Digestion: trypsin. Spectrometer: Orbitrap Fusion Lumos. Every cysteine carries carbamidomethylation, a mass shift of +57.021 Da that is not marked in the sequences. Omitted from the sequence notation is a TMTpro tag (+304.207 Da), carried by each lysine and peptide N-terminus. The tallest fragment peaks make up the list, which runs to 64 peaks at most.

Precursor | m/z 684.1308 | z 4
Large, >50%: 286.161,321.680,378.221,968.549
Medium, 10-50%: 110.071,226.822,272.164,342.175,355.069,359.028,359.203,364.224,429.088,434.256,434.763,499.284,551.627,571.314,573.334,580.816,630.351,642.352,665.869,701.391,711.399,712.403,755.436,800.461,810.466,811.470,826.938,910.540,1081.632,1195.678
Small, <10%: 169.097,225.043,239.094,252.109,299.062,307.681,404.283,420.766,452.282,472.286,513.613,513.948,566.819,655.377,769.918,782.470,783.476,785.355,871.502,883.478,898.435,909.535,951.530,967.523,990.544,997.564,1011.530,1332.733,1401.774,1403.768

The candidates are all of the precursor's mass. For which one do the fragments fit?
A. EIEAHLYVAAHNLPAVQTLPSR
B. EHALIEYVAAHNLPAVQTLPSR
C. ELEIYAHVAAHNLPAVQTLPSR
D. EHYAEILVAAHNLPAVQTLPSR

B, EHALIEYVAAHNLPAVQTLPSR.

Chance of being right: 99%
Annotated peaks:
immonium H: 110.07
int(PA): 169.10
int(HN): 252.11
b2++: 286.16
b3++: 321.68
y3-NH3: 342.18
y3: 359.20
b4++: 378.22
b1: 434.26
b5++: 434.76
y4: 472.29
b6++: 499.28
b11+++: 513.61
b11+++ M+1: 513.95
b12+++: 551.63
b2: 571.31
y5: 573.33
b7++: 580.82
b8++: 630.35
b3: 642.35
b9++: 665.87
y6: 701.39
b4: 755.44
b11++: 769.92
y7: 800.46
b12++: 826.94
y8: 871.50
b13++: 883.48
y9-NH3: 951.53
b15++: 967.52
y9: 968.55
b6: 997.56
y10: 1081.63
y11: 1195.68
y12: 1332.73
b10: 1401.77
y13: 1403.77